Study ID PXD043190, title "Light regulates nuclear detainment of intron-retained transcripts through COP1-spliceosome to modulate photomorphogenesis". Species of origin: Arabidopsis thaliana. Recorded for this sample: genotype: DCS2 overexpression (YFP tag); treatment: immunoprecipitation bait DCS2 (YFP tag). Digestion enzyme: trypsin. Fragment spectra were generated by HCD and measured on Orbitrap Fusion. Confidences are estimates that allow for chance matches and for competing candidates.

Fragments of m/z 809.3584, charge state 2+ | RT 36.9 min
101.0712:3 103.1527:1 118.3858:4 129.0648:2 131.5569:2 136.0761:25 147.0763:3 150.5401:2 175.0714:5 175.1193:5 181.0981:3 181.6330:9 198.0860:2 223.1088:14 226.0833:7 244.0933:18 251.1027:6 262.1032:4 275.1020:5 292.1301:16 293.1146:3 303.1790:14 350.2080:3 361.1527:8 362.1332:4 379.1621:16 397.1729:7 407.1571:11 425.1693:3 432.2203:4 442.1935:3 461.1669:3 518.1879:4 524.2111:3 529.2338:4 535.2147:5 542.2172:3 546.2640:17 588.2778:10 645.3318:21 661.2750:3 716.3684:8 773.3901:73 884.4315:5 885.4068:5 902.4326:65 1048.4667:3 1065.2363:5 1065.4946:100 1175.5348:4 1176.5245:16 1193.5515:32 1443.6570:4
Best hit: SSSYQYEGAVNEGAR
Confidence: 0.99
Other candidates: none close
Error: -2.7 ppm; Bond coverage: 12 of 14; Neutral mass: 1616.702 Da; Cleavage: one end was not made by the enzyme; Residues the ladder does not order: G13-A14
Annotated peaks:
101.0712 3 Q immonium
103.1527 1 ?
118.3858 4 ?
129.0648 2 int. GA
131.5569 2 ?
136.0761 25 Y immonium
147.0763 3 a2
150.5401 2 ?
175.0714 5 b2
175.1193 5 y1
181.0981 3 ?
181.6330 9 ?
198.0860 2 ?
223.1088 14 int. SY-28
226.0833 7 ?
244.0933 18 b3-18
251.1027 6 int. SY
262.1032 4 b3
275.1020 5 int. YE-18
292.1301 16 int. YQ
293.1146 3 int. YE
303.1790 14 y3
350.2080 3 ?
361.1527 8 int. SYQ-18
362.1332 4 ?
379.1621 16 int. SYQ
397.1729 7 a4
407.1571 11 b4-18
425.1693 3 b4
432.2203 4 y4
442.1935 3 ?
461.1669 3 ?
518.1879 4 ?
524.2111 3 ?
529.2338 4 y5-17
535.2147 5 b5-18
542.2172 3 ?
546.2640 17 y5
588.2778 10 y11-18^2
645.3318 21 y6
661.2750 3 ?
716.3684 8 y7
773.3901 73 y8
884.4315 5 ?
885.4068 5 y9-17
902.4326 65 y9
1048.4667 3 y10-17
1065.2363 5 ?
1065.4946 100 y10
1175.5348 4 y11-18
1176.5245 16 y11-17
1193.5515 32 y11
1443.6570 4 y13